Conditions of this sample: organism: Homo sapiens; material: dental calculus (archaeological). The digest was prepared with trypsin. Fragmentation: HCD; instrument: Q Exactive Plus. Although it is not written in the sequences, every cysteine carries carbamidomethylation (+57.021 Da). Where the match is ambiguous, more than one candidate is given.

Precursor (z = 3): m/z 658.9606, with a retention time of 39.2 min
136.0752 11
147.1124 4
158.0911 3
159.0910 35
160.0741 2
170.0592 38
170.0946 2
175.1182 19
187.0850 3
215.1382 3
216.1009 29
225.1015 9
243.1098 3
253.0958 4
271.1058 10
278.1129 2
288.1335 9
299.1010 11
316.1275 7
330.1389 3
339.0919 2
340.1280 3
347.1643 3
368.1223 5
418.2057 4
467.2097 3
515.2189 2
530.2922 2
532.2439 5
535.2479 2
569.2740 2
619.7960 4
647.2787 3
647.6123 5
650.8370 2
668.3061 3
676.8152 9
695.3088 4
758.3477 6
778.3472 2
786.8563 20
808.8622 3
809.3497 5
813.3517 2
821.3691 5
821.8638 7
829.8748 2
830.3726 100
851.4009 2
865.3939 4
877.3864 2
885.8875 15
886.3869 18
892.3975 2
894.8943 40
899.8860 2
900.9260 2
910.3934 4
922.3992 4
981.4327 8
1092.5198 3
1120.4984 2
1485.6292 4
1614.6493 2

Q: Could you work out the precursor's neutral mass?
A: In daltons, 1973.860, from (m/z − 1.00728) × 3.

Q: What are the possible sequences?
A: WESGYNTRATNYNAGDR (confidence 99%)

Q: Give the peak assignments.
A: 830.3726 -> y(15)²⁺, 894.8943 -> y(16)²⁺, 159.0910 -> imm. W, 786.8563 -> y(14)²⁺, 175.1182 -> y(1), 886.3869 -> y(16)-NH3²⁺, 885.8875 -> y(16)-H2O²⁺, 136.0752 -> imm. Y, 676.8152 -> y(12)²⁺, 288.1335 -> a(2), 981.4327 -> y(9), 821.8638 -> y(15)-NH3²⁺, 316.1275 -> b(2), 758.3477 -> y(13)²⁺, 532.2439 -> y(5), 821.3691 -> y(15)-H2O²⁺, 809.3497 -> y(7), 418.2057 -> y(4), 695.3088 -> y(6), 910.3934 -> y(8), 619.7960 -> y(11)²⁺, 158.0911 -> y(1)-NH3, 330.1389 -> y(3)-NH3, 668.3061 -> y(12)-NH3²⁺, 243.1098 -> internal NAG, 347.1643 -> y(3), 515.2189 -> y(5)-NH3, 569.2740 -> y(10)²⁺, 1120.4984 -> y(10)-NH3, 778.3472 -> y(14)-NH3²⁺, 278.1129 -> internal YN